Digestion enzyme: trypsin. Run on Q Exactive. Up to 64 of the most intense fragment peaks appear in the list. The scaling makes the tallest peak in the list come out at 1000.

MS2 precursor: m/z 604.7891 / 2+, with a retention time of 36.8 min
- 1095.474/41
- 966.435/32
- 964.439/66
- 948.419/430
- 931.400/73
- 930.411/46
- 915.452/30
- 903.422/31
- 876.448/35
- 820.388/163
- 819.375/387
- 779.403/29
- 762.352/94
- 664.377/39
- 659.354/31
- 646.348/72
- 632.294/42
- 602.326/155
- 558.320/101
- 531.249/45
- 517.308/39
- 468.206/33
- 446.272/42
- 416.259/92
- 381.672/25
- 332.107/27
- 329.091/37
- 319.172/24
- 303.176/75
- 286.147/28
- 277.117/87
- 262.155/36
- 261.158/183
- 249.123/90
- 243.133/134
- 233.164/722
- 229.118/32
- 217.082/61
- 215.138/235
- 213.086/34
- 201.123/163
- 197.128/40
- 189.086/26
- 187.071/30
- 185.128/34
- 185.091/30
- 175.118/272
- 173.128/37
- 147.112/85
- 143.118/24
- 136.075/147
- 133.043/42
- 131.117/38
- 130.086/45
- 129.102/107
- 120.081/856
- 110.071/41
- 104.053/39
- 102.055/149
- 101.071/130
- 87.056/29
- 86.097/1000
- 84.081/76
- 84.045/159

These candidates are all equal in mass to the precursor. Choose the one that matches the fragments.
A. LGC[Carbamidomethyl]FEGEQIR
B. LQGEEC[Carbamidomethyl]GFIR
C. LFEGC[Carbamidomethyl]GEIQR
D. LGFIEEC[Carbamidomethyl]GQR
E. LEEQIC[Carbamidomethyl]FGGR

Selected: C, LFEGC[Carbamidomethyl]GEIQR.

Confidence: 0.99
What each peak is: y1 175.118, y2 303.176, y3 416.259, y5 602.326, y6 762.352, y7 819.375, y8 948.419, y9 1095.474, b2 261.158, y2-NH3 286.147, y8-H2O 930.411, a2 233.164, internal-EG 187.071, internal-EI-CO 215.138, internal-EI 243.133, internal-FE-CO 249.123, internal-FE 277.117, immonium E-H2O 84.045, immonium L/I 86.097, immonium Q 101.071, immonium E 102.055, immonium F 120.081, immonium C(cam) 133.043